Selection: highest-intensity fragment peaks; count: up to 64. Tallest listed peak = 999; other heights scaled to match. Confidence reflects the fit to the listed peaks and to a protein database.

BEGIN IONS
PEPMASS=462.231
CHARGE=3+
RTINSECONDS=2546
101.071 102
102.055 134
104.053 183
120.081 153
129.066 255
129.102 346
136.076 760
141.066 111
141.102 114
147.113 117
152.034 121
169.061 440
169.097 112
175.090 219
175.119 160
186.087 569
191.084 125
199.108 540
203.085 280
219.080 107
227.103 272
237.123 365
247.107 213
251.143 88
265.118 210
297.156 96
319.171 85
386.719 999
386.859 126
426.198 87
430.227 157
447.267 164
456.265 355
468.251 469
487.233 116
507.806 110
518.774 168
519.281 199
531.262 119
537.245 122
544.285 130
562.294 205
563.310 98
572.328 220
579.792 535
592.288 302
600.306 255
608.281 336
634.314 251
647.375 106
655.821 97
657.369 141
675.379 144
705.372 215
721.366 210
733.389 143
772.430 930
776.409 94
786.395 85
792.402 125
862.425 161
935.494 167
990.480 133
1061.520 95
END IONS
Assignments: y_1 +R (175.119), y_3 +GS (319.171), y_4 +K (447.267), y_5 +D (562.294), y_6 +L (675.379), y_7 +P (772.430), y_7^2 (386.719), y_8 +Y (935.494), y_8^2 (468.251), y_9^2 +T (518.774), y_10^2 +Y (600.306), b_2 +GQ (186.087), y_5-18 (544.285), y_6-18 (657.369), y_11-17^2 (655.821), b_2-17 (169.061), internal-YT-28 (237.123), internal-YT-18 (247.107), internal-YT (265.118), immonium Q (101.071), immonium Y (136.076)
Peptide call: GQYTYPLDKGSR [very high]
Modifications: none
Elemental formula: C61H93N17O20
Matched intensity: 46%
Protein: V-type ATP synthase alpha chain (atpA, A0A414L3Q8)
Protein positions: 105-116
Residues the ladder does not order: G1-Q2, G10-S11
Probable co-eluting peptide: MAIANTM[Oxidation]R, charge 2, m/z 462.23; its peaks: b_2 (203.085), y_4 (537.245), y_5 (608.281), y_6 (721.366), y_7 (792.402)

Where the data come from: The proteins underwent trypsin digestion. Instrument = Orbitrap Exploris 480; fragmentation = HCD.